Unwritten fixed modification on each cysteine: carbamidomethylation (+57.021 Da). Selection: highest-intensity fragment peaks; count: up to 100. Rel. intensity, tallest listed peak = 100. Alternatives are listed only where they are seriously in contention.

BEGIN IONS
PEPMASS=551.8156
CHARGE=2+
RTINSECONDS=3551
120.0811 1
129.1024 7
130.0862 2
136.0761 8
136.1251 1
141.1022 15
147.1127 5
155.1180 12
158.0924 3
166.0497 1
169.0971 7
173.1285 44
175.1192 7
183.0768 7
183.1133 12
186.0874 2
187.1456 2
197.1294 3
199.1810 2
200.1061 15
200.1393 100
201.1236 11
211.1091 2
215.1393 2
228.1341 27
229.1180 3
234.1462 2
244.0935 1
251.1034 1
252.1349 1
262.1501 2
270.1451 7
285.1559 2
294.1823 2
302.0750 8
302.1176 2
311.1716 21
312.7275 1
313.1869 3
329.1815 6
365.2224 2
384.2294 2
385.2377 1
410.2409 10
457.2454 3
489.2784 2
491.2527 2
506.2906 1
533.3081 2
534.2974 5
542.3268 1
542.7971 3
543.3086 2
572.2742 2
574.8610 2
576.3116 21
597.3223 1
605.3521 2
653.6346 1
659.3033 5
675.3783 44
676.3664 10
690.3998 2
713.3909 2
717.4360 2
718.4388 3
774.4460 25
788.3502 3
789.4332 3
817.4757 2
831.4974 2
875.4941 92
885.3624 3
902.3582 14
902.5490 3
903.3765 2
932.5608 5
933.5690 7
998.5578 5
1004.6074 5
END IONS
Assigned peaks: 175.1192 (y1 +R); 262.1501 (y2 +S); 489.2784 (y4 +NL); 576.3116 (y5 +S); 675.3783 (y6 +V); 774.4460 (y7 +V); 875.4941 (y8 +T); 228.1341 (b2 +NI); 329.1815 (b3 +T); 158.0924 (y1-NH3); 211.1091 (b2-NH3); 311.1716 (b3-H2O); 410.2409 (b4-H2O); 597.3223 (b6-NH3); 200.1393 (a2); 173.1285 (internal TV-CO); 183.1133 (internal TV-H2O); 187.1456 (internal IT-CO); 197.1294 (internal IT-H2O); 201.1236 (internal TV); 215.1393 (internal IT)
Assignment: NITVVSNLSR (prob. 0.99)
Formula: C46H83N15O16
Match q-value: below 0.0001
Taxon: Liquorilactobacillus hordei
Measured neutral mass: 1101.617 Da
Order not fixed by the main ion series: N1-I2, N7-L8

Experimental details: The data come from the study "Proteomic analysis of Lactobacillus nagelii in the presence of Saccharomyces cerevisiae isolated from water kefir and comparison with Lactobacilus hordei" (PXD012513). Label-free proteomics of water kefir lactic acid bacteria (Lactobacillus nagelii and Lactobacillus hordei) grown alone or in co-culture with Saccharomyces cerevisiae, to predict metabolic exchange between bacteria and yeast. Cultures were grown in water kefir medium for 10 h in triplicate; this dataset holds a single-culture L. hordei run. The sample: organism: Liquorilactobacillus hordei; strain: TMW 1.1822; material: whole culture cells; treatment: none (single culture); time: 10 hour; medium: water kefir medium. Digested with trypsin. Peptides were fragmented with HCD and the spectra were recorded on Q Exactive HF.